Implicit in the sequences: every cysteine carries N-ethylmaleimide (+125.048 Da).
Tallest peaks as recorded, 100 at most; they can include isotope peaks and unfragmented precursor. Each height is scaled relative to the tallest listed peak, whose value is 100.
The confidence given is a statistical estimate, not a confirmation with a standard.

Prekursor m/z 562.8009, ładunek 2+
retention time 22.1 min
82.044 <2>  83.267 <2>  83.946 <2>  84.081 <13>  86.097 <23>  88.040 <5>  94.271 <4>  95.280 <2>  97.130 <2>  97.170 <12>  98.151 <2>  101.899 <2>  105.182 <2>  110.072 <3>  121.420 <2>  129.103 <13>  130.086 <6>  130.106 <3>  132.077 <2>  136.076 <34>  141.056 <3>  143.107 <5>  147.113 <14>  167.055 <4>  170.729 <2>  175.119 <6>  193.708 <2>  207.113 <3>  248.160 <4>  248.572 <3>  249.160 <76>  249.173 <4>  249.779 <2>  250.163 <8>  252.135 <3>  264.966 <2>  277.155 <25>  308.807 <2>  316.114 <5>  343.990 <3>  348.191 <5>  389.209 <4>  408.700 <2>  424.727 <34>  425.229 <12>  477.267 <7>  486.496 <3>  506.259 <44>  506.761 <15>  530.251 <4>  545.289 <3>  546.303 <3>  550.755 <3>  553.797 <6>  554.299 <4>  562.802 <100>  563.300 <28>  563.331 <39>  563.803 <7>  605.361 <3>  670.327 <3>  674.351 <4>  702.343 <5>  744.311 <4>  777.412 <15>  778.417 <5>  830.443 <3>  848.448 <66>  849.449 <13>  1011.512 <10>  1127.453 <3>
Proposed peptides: {"LYAGDKASATK": "99%"}
Monoisotopic mass: 1123.5873 Da; Matched intensity: 79%; Backbone bonds with an ion: 7 of 10; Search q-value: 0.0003; Species: Drosophila melanogaster; Order not fixed by the main ion series: G4-D5, A7-A9
Peaks accounted for: p(2+) at 562.802, a2 at 249.160, y9 at 848.448, y10(2+) at 506.259, Imm-Y at 136.076, y9(2+) at 424.727, p(2+) isotope at 563.300, b2 at 277.155, Imm-L/I at 86.097, y10(2+) isotope at 506.761, y8 at 777.412, y1 at 147.113, y1-H2O at 129.103, y9 isotope at 849.449, Imm-K-NH3 at 84.081, y9(2+) isotope at 425.229, y10 at 1011.512, a2 isotope at 250.163, y5 at 477.267, p(2+) 2nd isotope at 563.803, y1-NH3 at 130.086, p-H2O(2+) at 553.797, y8 isotope at 778.417, Imm-D at 88.040, b7-NH3 at 702.343, b3 at 348.191, y2 at 248.160, p-H2O(2+) isotope at 554.299, y8(2+) at 389.209, y1-H2O isotope at 130.106, y6 at 605.361, y9-H2O at 830.443

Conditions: Sample origin: Drosophila melanogaster. Sample details: strain: S2R+; material: cells; genotype: control knockdown (lacZ dsRNA). Digestion protease: trypsin. For these measurements the instrument was Q Exactive Plus and fragmentation was done by HCD.